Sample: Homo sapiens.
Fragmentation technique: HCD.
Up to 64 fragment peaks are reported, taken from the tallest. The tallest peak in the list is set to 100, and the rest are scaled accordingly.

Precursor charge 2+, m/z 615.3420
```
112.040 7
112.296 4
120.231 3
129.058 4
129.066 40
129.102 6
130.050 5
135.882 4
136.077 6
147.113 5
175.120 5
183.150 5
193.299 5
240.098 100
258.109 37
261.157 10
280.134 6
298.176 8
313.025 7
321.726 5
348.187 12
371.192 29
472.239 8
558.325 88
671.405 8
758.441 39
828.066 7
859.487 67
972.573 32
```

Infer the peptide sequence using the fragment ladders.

The precursor, m/z 615.3420 with charge state 2+, has neutral mass 1228.669 Da.

y ladder (C-terminus first), start = water + proton (19.018):
y1 147.113: +128.095 = K
y? 261.157: +114.044 = tentatively N, or G + G
y? 348.187: +87.030 = S
y? 558.325: +210.138 = a gap that could be L/I + P
y? 671.405: +113.080 = L/I
y? 758.441: +87.036 = S
y? 859.487: +101.046 = T
y? 972.573: +113.086 = L/I
End of the y ladder to MH+: 257.10 = a gap that could be A + W, or E + Q

The b series is read from the N-terminus and starts from a proton (1.007):
b1 130.050: +129.043 = tentatively E
b2 258.109: +128.059 = Q
b3 371.192: +113.083 = L/I
b4 472.239: +101.047 = T

The steps fix [129.043 Da]QLTSL[210.138 Da]S[114.044 Da]K, where a mass stands for residues that they leave open. I and L are not distinguished.

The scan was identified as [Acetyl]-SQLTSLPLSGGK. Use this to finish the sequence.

[Acetyl]-S weighs 129.043, for the gap of 129.043.
PL weighs 210.137, for the gap of 210.138.
GG weighs 114.043, for the gap of 114.044.
The whole peptide comes to 1228.666 Da, against 1228.669 measured.

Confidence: almost certain
Marked peaks: 129.102 [y1-H2O], 130.050 [b1], 147.113 [y1], 240.098 [b2-H2O], 258.109 [b2], 261.157 [y3], 298.176 [internal SLP], 348.187 [y4], 371.192 [b3], 472.239 [b4], 558.325 [y6], 671.405 [y7], 758.441 [y8], 859.487 [y9], 972.573 [y10]